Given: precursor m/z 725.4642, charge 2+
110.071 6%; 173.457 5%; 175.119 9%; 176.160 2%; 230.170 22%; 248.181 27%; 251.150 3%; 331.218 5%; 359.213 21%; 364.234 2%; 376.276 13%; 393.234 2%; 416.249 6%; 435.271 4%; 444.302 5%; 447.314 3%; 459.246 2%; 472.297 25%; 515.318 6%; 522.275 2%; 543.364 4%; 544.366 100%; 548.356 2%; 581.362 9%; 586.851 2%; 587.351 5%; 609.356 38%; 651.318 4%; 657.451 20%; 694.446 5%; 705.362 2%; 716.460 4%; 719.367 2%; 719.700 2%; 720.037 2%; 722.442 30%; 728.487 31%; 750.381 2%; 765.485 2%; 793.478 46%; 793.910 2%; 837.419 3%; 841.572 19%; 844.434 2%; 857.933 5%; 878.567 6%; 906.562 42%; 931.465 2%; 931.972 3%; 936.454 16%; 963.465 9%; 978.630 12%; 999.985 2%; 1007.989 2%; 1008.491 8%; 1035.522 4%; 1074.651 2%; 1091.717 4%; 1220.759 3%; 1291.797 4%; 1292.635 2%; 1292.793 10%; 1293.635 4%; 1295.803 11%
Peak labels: 376.276 y1 +K(tmt); 447.314 y2 +A; 544.366 y3 +P; 657.451 y4 +I; 728.487 y5 +A; 841.572 y6 +L; 978.630 y7 +H; 1091.717 y8 +L; 359.213 b1 +(tmt)-E; 472.297 b2 +L; 609.356 b3 +H; 722.442 b4 +L; 793.478 b5 +A; 906.562 b6 +I; 1074.651 b8 +PA; 331.218 a1; 444.302 a2; 581.362 a3; 694.446 a4; 765.485 a5; 878.567 a6; 716.460 p-H2O++; 251.150 int LH; 364.234 int LHL; 435.271 int LHLA; 110.071 immonium H; 230.170 intact tag
Best match: (tmt)-ELHLAIPAK(tmt) [0.99]
Chemical formula: C62[13C]8H118N14[15N]2O16 | Theoretical neutral mass: 1448.9121 Da | Error: +1.2 ppm | Intensity explained: 73% | Cleavages seen: 8 of 8 | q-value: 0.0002 | Protein match: Izumo sperm-egg fusion protein 4 (IZUMO4, Q1ZYL8) | Location: 63-71 | Measured neutral mass: 1448.914 Da

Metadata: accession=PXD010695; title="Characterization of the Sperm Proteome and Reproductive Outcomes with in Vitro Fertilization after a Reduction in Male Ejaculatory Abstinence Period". The sample analysed here came from Homo sapiens. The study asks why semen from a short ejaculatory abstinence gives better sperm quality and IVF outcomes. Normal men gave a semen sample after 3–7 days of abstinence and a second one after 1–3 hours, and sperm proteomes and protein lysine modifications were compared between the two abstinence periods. Conditions of this sample: material: sperm from semen; clinical group: normal. The enzyme used for digestion was trypsin. MS/MS on Orbitrap Fusion, fragmentation by HCD.